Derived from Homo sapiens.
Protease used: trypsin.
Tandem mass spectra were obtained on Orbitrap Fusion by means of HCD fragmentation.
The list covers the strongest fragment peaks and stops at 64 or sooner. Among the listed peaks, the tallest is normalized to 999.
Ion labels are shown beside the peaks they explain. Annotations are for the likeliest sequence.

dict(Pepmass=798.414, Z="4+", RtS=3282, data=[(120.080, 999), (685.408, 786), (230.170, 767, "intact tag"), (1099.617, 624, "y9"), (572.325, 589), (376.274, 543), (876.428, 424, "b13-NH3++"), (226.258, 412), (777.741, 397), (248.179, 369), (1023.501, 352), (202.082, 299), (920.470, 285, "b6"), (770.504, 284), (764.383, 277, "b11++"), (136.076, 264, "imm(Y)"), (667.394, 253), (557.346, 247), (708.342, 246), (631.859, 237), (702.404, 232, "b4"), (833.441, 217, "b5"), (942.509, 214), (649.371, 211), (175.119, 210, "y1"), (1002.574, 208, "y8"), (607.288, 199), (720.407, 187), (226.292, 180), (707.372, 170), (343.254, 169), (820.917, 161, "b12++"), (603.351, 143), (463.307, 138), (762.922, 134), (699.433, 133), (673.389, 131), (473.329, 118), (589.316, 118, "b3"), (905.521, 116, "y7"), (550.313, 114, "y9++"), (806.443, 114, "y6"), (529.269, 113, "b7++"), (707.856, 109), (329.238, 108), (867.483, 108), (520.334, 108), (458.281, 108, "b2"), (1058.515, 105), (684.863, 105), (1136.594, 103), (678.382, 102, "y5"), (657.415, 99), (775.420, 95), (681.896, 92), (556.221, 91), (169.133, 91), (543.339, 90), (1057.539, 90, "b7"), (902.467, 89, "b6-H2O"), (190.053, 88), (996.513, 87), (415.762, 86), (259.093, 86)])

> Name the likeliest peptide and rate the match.
#1 [+229.1629]-DLMLMSHLQDNIQHADPPVQILYNR: firm, 98%

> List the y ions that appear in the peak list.
y1, y5, y6, y7, y8 and y9.